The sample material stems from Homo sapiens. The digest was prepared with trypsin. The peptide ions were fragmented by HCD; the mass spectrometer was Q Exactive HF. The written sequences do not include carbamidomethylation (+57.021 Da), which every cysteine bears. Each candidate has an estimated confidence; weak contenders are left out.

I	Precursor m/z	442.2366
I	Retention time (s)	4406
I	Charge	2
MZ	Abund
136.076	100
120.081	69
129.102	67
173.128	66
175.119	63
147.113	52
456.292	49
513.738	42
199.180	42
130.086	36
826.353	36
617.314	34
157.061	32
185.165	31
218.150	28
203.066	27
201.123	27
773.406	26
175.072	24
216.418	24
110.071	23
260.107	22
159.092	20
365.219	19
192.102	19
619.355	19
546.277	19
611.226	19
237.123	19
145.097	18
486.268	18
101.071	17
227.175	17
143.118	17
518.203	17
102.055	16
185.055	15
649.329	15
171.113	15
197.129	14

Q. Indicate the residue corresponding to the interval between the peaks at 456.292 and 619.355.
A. The residue matching the gap of 163.063 is tyrosine (Y), residue mass 163.063.

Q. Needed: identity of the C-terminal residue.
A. R, arginine.

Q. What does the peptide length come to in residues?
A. Length: 7 residues.

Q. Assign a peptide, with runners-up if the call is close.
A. YTYPALR
Estimated confidence: probable
Could also be: none found

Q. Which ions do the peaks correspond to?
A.
mz,ion
136.08,Imm-Y
175.12,y1
237.12,a2
456.29,y4
619.36,y5

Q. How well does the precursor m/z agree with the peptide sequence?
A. The mass error is -1.5 ppm, as the calculated m/z is 442.2373.